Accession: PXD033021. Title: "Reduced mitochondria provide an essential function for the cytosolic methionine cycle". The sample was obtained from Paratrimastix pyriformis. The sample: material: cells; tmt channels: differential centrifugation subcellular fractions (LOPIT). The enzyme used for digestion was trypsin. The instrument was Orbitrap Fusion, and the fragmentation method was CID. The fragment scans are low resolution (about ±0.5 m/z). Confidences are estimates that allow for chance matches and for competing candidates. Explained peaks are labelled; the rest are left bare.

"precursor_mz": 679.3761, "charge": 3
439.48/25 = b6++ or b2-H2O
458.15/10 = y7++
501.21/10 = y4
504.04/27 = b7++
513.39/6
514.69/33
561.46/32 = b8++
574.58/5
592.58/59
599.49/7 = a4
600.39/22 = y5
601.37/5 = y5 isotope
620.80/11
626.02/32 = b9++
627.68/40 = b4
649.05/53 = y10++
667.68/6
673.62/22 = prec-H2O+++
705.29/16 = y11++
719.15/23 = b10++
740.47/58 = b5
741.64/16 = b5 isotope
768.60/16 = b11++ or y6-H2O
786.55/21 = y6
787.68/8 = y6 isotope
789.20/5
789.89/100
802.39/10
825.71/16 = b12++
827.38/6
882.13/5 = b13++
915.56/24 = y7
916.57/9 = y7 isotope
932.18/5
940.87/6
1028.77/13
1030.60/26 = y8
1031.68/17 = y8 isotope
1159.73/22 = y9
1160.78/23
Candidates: {"[TMT6plex]-LNGIIHEDEWVNIVR": "99%"}
Modified residues: a TMT 6/10/11-plex tag on the N-terminus
Elemental formula: C89[13C]4H147N24[15N]O26
Calculated monoisotopic mass: 2035.1054 Da
Precursor error: +0.5 ppm
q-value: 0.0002
Measured neutral mass: 2035.106 Da